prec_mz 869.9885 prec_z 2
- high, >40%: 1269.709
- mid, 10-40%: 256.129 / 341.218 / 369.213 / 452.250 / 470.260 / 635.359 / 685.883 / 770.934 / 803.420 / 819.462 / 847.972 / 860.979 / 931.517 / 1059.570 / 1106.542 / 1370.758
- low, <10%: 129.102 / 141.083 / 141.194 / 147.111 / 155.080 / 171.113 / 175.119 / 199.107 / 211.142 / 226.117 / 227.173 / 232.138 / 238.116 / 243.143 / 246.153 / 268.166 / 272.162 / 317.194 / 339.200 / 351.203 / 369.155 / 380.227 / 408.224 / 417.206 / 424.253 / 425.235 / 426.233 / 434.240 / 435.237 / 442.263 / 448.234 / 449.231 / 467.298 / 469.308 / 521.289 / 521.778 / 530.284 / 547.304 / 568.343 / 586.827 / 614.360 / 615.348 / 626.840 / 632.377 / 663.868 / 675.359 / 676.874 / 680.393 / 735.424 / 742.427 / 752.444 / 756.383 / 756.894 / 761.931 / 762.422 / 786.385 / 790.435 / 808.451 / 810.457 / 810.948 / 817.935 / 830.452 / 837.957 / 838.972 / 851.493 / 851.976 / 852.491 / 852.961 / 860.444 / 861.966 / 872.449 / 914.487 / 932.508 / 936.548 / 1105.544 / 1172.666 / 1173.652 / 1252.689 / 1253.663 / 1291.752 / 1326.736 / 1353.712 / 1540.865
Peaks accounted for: 175.119 y1, 246.153 y2, 317.194 y3, 448.234 y4, 547.304 y5, 675.359 y6, 803.420 y7, 931.517 y8, 1059.570 y9, 530.284 y9^2, 1172.666 y10, 586.827 y10^2, 1269.709 y11, 635.359 y11^2, 1370.758 y12, 685.883 y12^2, 742.427 y13^2, 1540.865 y14, 770.934 y14^2, 819.462 y15^2, 199.107 b2, 256.129 b3, 369.213 b4, 470.260 b5, 680.393 b7, 808.451 b8, 936.548 b9, 1291.752 b12, 786.385 y7-NH3, 914.487 y8-NH3, 521.778 y9-NH3^2, 1252.689 y11-NH3, 626.840 y11-NH3^2, 676.874 y12-H2O^2, 761.931 y14-H2O^2, 762.422 y14-NH3^2, 810.457 y15-H2O^2, 810.948 y15-NH3^2, 238.116 b3-H2O, 351.203 b4-H2O, 452.250 b5-H2O, 790.435 b8-H2O, 171.113 a2, 341.218 a4, 442.263 a5, 860.979 precursor-H2O^2, 155.080 int(PG), 211.142 int(PL), 268.166 int(PGL), 272.162 int(GLT), 339.200 int(PLQ), 467.298 int(PLQK)
Rank 1: TPGLTPLQKQQVMAAR [confident]
Formula: C75H131N23O22S
Theoretical neutral mass: 1737.9560 Da
Error: +3.7 ppm
Share of listed intensity explained: 76%
Bond coverage: 15 of 15
Protein: Glycosyl hydrolase family 98 putative carbohydrate-binding module domain-containing protein (Amuc_0026, B2UL84)
Location: 239-254

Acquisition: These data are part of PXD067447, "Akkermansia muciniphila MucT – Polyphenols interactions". Origin (species): Akkermansia muciniphila ATCC BAA-835. Sample conditions: strain: MucT (ATCC BAA-835); material: cells; medium: basal medium; treatment: vehicle control; time: 12 h. Proteolysis: trypsin. For these measurements the instrument was Orbitrap Exploris 480 and fragmentation was done by HCD.